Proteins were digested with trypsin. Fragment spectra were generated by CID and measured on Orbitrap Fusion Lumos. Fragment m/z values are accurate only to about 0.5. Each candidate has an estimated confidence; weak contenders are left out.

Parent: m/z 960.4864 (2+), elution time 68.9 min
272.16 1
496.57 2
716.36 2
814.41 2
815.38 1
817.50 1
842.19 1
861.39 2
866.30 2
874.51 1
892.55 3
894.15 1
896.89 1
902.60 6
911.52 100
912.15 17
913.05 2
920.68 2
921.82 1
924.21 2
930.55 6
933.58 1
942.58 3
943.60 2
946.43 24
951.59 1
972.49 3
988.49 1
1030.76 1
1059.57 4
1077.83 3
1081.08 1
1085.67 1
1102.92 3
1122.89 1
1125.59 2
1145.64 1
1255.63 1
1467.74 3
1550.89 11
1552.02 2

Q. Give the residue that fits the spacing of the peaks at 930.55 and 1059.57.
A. Here the gap is 129.02, a match for glutamate (E) with its residue mass of 129.04.

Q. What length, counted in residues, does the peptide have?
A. Residues: 15.

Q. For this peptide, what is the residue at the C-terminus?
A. It is arginine (R).

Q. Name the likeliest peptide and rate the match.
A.
#1 (tmt)-TEGAQVDEPVVIT(ph)PR: 98%

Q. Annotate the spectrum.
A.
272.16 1 y(2)
496.57 2 none
716.36 2 none
814.41 2 none
815.38 1 none
817.50 1 none
842.19 1 none
861.39 2 y(7)
866.30 2 none
874.51 1 none
892.55 3 y(8)-H3PO4
894.15 1 none
896.89 1 none
902.60 6 a(7)
911.52 100 precursor-H3PO4^2+
912.15 17 none
913.05 2 none
920.68 2 none
921.82 1 none
924.21 2 none
930.55 6 b(7)
933.58 1 none
942.58 3 none
943.60 2 none
946.43 24 none
951.59 1 none
972.49 3 y(8)-H2O
988.49 1 none
1030.76 1 none
1059.57 4 b(8)
1077.83 3 none
1081.08 1 none
1085.67 1 none
1102.92 3 none
1122.89 1 none
1125.59 2 none
1145.64 1 none
1255.63 1 b(10)
1467.74 3 b(12)
1550.89 11 b(13)-H3PO4
1552.02 2 b(13)-H3PO4 isotope

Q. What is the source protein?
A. Beta/gamma crystallin domain-containing protein 1 (CRYBG1, Q9Y4K1), residues 385 to 399.

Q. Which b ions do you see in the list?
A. b7, b8, b10 and b12.